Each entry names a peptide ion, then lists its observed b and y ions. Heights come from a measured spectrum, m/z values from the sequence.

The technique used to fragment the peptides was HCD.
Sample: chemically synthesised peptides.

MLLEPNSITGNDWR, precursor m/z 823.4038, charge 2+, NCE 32
1) [1159.549,1.00] [y10+]
2) [245.132,0.75] [b2+]
3) [361.198,0.60] [y2+]
4) [748.337,0.31] [y6+]
5) [358.216,0.26] [b3+]
6) [580.278,0.14] [y10++]
7) [948.453,0.13] [y8+]
8) [647.290,0.12] [y5+]
9) [1288.592,0.12] [y11+]
10) [1062.496,0.09] [y9+]
11) [861.421,0.08] [y7+]
12) [1401.676,0.08] [y12+]
13) [487.258,0.07] [b4+]
14) [175.119,0.05] [y1+]
15) [476.225,0.02] [y3+]
16) [590.268,0.02] [y4+]

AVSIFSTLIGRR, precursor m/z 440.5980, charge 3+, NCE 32
1) [575.341,1.00] [y10++]
2) [475.283,0.32] [y8++]
3) [171.113,0.13] [b2+]
4) [531.825,0.10] [y9++]
5) [175.119,0.09] [y1+]
6) [401.748,0.06] [y7++]
7) [932.545,0.05] [b9+]
8) [624.875,0.03] [y11++]
9) [258.145,0.02] [b3+]
10) [358.232,0.02] [y6++]
11) [388.242,0.02] [y3+]
12) [501.326,0.02] [y4+]
13) [802.489,0.02] [y7+]
14) [949.558,0.02] [y8+]
15) [614.410,0.01] [y5+]
16) [715.457,0.01] [y6+]

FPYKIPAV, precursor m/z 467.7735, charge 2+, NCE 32
1) [394.239,1.00] [y7++]
2) [286.176,0.54] [y3+]
3) [690.419,0.19] [y6+]
4) [118.086,0.14] [y1+]
5) [245.128,0.12] [b2+]
6) [649.371,0.11] [b5+]
7) [399.260,0.09] [y4+]
8) [527.355,0.09] [y5+]
9) [787.471,0.08] [y7+]
10) [536.287,0.07] [b4+]
11) [189.123,0.06] [y2+]
12) [817.461,0.05] [b7+]
13) [373.715,0.03] [b6++]
14) [408.192,0.03] [b3+]
15) [409.234,0.03] [b7++]